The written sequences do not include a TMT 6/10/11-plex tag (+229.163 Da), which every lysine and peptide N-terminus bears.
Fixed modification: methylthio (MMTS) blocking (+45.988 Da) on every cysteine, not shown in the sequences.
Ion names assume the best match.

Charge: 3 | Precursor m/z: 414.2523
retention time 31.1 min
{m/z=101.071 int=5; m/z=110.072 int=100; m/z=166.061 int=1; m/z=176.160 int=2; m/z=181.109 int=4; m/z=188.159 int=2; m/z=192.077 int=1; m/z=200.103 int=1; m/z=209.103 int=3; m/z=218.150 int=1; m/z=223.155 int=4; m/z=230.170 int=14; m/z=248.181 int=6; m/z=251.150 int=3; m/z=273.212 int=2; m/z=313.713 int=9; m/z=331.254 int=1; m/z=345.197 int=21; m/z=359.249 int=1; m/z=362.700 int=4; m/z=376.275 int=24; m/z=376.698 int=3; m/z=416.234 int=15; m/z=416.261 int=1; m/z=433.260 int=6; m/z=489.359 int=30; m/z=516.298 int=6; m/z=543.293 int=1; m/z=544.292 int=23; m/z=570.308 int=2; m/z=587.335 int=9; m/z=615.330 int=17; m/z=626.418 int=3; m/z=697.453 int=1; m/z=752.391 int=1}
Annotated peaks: y1 (376.28); y2 (489.36); y3 (626.42); y3(2+) (313.71); y4 (697.45); b3 (544.29); b4 (615.33); b5 (752.39); b5(2+) (376.70); y1-NH3 (359.25); y6-NH3(2+) (433.26); a3 (516.30); a4 (587.34); internal-AH-CO (181.11); internal-AH (209.10); internal-HI-CO (223.16); internal-HI (251.15); imm(Q) (101.07); imm(H) (110.07); whole tag (230.17)
Match: EQGAHIK
Reliability: 90%
Lower-ranked matches: n/a
Precursor error: +0.8 ppm
Share of listed intensity explained: 81%
Cleavages seen: 4 of 6
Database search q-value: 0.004
From protein: Ankyrin 3 (ANK3, G1SJX5)
Location: 2706-2712
Specificity: one end was not made by the enzyme
Stretches of unproven order: E1-G3

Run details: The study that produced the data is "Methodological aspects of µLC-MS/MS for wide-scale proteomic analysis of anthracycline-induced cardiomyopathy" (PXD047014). The sample was sourced from Oryctolagus cuniculus. LV myocardium lysed in SDC/urea, TCEP/MMTS, acetone precipitation, Lys-C/trypsin digestion, TMT 10-plex labelling and pooling, high-pH reversed-phase fractionation, microflow (HALO C18, 1 mm) or nanoflow LC on Q Exactive Plus, positive mode MS2. Conditions of this sample: strain: New Zealand White; material: left ventricular myocardium; tmt channels: daunorubicin-treated and saline control, 3 animals each. Digestion was done with trypsin. MS2 fragmentation method: HCD.